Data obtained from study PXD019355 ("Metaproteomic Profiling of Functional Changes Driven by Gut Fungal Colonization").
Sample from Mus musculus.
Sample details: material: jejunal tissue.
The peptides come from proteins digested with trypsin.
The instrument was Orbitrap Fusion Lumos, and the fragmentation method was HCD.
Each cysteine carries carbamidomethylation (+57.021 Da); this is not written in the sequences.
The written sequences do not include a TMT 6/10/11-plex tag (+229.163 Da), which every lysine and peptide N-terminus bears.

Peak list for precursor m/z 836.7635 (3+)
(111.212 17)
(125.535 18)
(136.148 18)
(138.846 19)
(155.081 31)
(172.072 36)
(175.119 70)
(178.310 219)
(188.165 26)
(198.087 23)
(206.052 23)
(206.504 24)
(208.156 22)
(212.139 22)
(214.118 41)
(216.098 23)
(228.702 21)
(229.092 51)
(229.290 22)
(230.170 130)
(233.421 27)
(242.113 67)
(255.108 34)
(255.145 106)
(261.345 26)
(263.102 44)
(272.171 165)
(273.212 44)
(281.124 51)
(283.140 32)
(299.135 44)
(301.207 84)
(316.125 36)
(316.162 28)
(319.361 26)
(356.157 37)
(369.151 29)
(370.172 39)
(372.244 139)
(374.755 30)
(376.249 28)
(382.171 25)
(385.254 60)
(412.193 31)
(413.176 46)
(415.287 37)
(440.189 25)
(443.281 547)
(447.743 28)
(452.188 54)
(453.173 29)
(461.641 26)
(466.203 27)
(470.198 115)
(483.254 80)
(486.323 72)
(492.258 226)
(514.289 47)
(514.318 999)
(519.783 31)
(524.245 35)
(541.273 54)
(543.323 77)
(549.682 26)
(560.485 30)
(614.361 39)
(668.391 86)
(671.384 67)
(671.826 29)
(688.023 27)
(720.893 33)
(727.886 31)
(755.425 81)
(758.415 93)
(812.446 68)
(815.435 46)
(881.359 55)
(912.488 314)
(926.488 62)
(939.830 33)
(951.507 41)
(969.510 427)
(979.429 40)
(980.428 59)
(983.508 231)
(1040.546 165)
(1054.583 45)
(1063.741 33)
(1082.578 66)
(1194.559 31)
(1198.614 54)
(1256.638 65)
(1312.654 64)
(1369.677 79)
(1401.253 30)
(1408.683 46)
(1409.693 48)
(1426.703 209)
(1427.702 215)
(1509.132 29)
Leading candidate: AAAAPGSGNGVGGGGGTAGPGSGAGTLPR (0.99)
Modified residues: only the fixed ones; Chemical formula: C100[13C]4H171N34[15N]O37; Monoisotopic mass: 2507.2680 Da; Share of listed intensity explained: 73%; Neutral mass: 2507.269 Da; Termini: one end was not made by the enzyme
Assignments: 514.32 is b4; 443.28 is b3; 969.51 is y11; 912.49 is y10; 983.51 is b10; 1427.70 is y18 M+1; 1426.70 is y18; 272.17 is y2; 1040.55 is y12; 372.24 is b2; 230.17 is whole tag; 470.20 is internal-PGSGNG; 255.15 is y2-NH3; 758.42 is y8; 668.39 is b6; 301.21 is b1; 755.43 is b7; 1369.68 is y17; 543.32 is y5; 486.32 is a4; 175.12 is y1; 812.45 is b8; 671.38 is y7; 242.11 is internal-PGS; 1082.58 is b11; 1312.65 is y16; 926.49 is b9; 385.25 is y3; 1198.61 is y14; 229.09 is internal-GNG; 1409.69 is y18-H2O M+1; 815.44 is y9; 1408.68 is y18-H2O; 413.18 is internal-PGSGN; 1054.58 is a11; 273.21 is a1; 299.14 is internal-PGSG; 951.51 is y11-H2O; 214.12 is internal-AAA; 614.36 is y6; 370.17 is internal-PGSGA; 415.29 is a3; 316.13 is internal-GSGN; 172.07 is internal-GN; 283.14 is internal-AGPG; 155.08 is internal-PG; 447.74 is y10-H2O^2; 198.09 is internal-GGT-H2O; 216.10 is internal-GGT